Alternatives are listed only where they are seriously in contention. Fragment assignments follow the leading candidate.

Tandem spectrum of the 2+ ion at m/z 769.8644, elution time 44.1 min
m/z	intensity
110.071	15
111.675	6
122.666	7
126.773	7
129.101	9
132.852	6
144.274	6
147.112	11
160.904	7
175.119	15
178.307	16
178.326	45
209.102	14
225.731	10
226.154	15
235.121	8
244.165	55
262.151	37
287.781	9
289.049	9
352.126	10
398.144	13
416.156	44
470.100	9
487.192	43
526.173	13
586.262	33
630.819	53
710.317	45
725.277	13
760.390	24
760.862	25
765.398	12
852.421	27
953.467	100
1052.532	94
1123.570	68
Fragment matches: 175.12 [y1] | 262.15 [y2] | 852.42 [y7] | 953.47 [y8] | 1052.53 [y9] | 1123.57 [y10] | 630.82 [y11(2+)] | 416.16 [b3] | 487.19 [b4] | 586.26 [b5] | 398.14 [b3-18] | 760.86 [p-18(2+)] | 209.10 [internal HA] | 110.07 [immonium H]
Putative peptide: YDHAVTSLQFDSR, secure
Mods: none
Calculated mass: 1537.7161 Da
Cleavages seen: 7 of 12
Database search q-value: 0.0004
Residues the ladder does not order: Y1-D2, S7-D11

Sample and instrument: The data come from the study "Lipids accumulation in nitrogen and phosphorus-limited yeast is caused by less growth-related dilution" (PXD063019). Organisms in this study: Yarrowia lipolytica and Rhodotorula toruloides. Sample details: strain: IFO0880; material: cells; method: label-free data-dependent acquisition, Orbitrap Fusion Lumos. The protease here was trypsin. Fragmented using HCD.